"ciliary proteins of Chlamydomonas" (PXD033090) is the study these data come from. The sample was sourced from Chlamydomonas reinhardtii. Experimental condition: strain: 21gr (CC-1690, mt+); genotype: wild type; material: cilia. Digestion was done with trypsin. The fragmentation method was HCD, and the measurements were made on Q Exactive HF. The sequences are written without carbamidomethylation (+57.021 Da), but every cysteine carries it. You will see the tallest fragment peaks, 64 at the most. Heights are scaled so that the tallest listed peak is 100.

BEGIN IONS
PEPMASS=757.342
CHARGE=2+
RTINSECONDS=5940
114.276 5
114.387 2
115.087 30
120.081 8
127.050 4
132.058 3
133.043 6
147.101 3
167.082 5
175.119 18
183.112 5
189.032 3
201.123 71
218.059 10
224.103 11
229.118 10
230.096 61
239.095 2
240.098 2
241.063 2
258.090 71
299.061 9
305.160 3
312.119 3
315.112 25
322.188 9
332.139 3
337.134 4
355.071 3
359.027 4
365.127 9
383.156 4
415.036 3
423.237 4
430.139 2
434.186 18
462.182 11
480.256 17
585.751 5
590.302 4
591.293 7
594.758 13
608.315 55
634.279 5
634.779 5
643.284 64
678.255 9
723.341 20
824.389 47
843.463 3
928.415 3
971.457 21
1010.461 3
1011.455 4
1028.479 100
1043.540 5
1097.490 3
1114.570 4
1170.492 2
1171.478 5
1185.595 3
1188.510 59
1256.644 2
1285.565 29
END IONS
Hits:
- DLPCGFTDQGTFR, probability 99%
PTMs: only the fixed ones | Calculated monoisotopic mass: 1512.6667 Da | Backbone bonds with an ion: 11 of 12 | Organism: Chlamydomonas reinhardtii | Precursor neutral mass: 1512.669 Da | Stretches of unproven order: D1-L2
Explained peaks: {"175.119": "y1", "322.188": "y2", "423.237": "y3", "480.256": "y4", "608.315": "y5", "723.341": "y6", "824.389": "y7", "971.457": "y8", "1028.479": "y9", "1188.510": "y10", "594.758": "y10^2", "1285.565": "y11", "643.284": "y11^2", "229.118": "b2", "305.160": "y2-NH3", "590.302": "y5-H2O", "591.293": "y5-NH3", "1010.461": "y9-H2O", "1011.455": "y9-NH3", "1170.492": "y10-H2O", "1171.478": "y10-NH3", "585.751": "y10-H2O^2", "634.279": "y11-H2O^2", "201.123": "a2", "218.059": "CG internal", "230.096": "PC-CO internal", "258.090": "PC internal", "315.112": "PCG internal", "365.127": "CGF internal", "462.182": "PCGF internal", "678.255": "PCGFTD internal", "120.081": "immonium F", "133.043": "immonium C(cam)", "634.779": "y11-H2O^2 isotope"}